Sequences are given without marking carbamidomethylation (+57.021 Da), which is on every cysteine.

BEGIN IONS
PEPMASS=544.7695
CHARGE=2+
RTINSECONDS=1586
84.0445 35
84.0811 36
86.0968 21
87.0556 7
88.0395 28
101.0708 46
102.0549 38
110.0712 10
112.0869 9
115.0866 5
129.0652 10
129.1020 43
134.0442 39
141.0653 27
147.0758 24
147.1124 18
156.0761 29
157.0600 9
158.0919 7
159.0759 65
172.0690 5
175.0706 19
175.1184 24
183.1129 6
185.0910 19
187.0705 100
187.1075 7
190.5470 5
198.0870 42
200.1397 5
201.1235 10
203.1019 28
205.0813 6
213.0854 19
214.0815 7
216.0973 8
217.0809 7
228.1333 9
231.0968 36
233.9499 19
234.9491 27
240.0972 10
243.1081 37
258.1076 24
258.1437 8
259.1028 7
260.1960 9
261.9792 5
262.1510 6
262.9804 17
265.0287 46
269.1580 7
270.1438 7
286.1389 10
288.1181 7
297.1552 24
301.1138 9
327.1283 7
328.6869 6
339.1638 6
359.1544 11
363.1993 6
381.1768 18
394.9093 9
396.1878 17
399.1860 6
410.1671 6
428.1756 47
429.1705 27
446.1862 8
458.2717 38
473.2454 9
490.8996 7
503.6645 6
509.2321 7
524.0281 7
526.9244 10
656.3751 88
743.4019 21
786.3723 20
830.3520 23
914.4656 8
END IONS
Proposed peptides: {"SSGNSPTPVSR": 0.99}
Modifications: none | Formula: C43H73N15O18 | Explained intensity: 18% | Backbone bonds with an ion: 6 of 10 | Precursor neutral mass: 1087.524 Da | Order not shown by the fragments: G3-N4, P6-T7, P8-V9
Matched peaks:
87.0556,imm N
112.0869,imm R-17
147.0758,a2
157.0600,b2-18
158.0919,y1-17
175.0706,b2
175.1184,y1
214.0815,b3-18
262.1510,y2
328.6869,y6^2
363.1993,y7-18^2
458.2717,y4
656.3751,y6
743.4019,y7
914.4656,y9

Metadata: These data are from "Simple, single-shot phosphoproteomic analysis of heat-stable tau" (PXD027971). Species in the dataset: Macaca mulatta and Rattus norvegicus. Recorded for this sample: material: dorsolateral prefrontal cortex; time: 19.5 years of age; age group: aged, low tau phosphorylation; extract: heat-stable fraction, total lysate (unenriched). The protease used was trypsin. Analysis was carried out on Q Exactive.